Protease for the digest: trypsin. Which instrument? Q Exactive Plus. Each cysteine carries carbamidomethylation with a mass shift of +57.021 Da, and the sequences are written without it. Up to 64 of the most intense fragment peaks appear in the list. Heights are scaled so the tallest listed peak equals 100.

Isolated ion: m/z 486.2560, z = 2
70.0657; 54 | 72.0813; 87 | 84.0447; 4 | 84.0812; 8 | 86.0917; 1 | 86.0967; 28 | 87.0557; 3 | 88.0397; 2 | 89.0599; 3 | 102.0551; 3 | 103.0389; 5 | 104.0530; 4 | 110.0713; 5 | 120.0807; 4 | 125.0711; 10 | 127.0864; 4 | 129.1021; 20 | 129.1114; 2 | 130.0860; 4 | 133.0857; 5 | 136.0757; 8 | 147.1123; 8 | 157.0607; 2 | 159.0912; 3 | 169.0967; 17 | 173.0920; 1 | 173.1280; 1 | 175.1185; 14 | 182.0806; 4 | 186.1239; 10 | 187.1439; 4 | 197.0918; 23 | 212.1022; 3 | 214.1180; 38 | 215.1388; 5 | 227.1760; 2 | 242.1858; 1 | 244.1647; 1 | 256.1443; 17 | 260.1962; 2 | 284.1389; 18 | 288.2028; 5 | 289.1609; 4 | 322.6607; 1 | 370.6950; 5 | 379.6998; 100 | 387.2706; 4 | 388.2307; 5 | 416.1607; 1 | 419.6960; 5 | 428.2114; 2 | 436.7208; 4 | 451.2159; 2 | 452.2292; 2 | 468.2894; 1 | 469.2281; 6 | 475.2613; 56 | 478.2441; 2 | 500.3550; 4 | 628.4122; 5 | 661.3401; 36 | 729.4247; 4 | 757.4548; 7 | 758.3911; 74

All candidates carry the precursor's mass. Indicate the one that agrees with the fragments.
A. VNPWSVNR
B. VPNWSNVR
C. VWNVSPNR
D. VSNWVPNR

Best fit: A

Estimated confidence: secure
Assignments:
70.0657 → P immonium
72.0813 → V immonium
87.0557 → N immonium
129.1114 → R immonium
159.0912 → W immonium
175.1185 → y1
186.1239 → a2
197.0918 → b2-NH3
212.1022 → internal NP
214.1180 → b2
256.1443 → internal PW-CO
284.1389 → internal PW
289.1609 → y2
322.6607 → y5-NH3^2
370.6950 → y6-H2O^2
379.6998 → y6^2
388.2307 → y3
428.2114 → y7-NH3^2
436.7208 → y7^2
475.2613 → y4
661.3401 → y5
758.3911 → y6